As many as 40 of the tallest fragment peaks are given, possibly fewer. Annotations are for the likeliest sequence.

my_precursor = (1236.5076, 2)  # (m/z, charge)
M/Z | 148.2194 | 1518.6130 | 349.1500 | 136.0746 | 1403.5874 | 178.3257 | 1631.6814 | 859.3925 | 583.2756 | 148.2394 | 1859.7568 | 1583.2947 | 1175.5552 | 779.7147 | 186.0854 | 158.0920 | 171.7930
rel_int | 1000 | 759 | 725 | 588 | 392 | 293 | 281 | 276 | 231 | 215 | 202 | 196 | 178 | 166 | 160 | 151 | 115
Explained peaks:
- y5, 583.2756
- y7, 859.3925
- y11, 1403.5874
- y12, 1518.6130
- y13, 1631.6814
- y14, 1859.7568
- b2, 186.0854
- b3, 349.1500
- a2, 158.0920
- immonium Y, 136.0746
Possible sequences: {"NAYYTC(nem)IDC(nem)NTTFEGTSYR": 0.99}
Mods: N-ethylmaleimide on C6 and N-ethylmaleimide on C9
Formula: C107H150N26O38S2
Calculated mass: 2471.0046 Da
Error: -1.6 ppm
Explained intensity: 64%
From protein: RHTO0S11e05050g1_1 (RHTO0S_11e05050g, A0A061B7B8)
Location: 27-45

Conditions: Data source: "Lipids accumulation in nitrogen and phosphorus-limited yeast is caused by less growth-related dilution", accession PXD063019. Species listed for the study: Yarrowia lipolytica and Rhodotorula toruloides. Sample details: strain: IFO0880; material: cells; method: label-free data-dependent acquisition, Orbitrap Fusion Lumos. Digest: trypsin. Which fragmentation method? HCD.